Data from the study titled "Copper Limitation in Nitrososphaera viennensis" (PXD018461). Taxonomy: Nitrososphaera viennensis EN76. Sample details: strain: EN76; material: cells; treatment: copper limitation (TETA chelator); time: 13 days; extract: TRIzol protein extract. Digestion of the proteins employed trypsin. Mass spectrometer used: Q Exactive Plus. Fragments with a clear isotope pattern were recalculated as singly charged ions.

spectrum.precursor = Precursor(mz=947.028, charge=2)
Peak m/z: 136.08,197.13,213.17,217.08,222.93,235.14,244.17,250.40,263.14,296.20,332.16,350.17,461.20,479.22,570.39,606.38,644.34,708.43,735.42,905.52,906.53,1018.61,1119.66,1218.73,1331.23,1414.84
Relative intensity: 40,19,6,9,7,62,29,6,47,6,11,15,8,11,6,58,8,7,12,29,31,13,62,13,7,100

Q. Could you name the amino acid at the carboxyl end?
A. Lysine, written K.

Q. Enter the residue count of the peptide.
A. Number of residues: 17.

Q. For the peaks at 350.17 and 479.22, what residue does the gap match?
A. Spacing 129.05 -> glutamate (E), residue mass 129.04.

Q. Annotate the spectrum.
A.
- 244.17: y2
- 606.38: y5
- 735.42: y6
- 905.52: y8
- 1018.61: y9
- 1119.66: y10
- 1218.73: y11
- 1414.84: y13
- 263.14: b2
- 350.17: b3
- 479.22: b4
- 332.16: b3-H2O
- 461.20: b4-H2O
- 235.14: a2
- 197.13: int PV
- 217.08: int SE
- 296.20: int PVV
- 136.08: Imm-Y
- 906.53: y8 isotope

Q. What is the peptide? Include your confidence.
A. YVSEPVVTIAVEPKHPK
Assignment confidence: 99%

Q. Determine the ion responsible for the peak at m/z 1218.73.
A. Ion: y11. m/z: 1218.73. Corresponds to the last 11 residues (VTIAVEPKHPK), charge 1+.

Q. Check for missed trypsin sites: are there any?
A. The peptide has 1, after K14.

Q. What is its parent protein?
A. Elongation factor 2 (fusA, A0A060HQK7), residues 419 to 435.

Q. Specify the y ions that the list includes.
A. y2, y5, y6, y8, y9, y10, y11 and y13.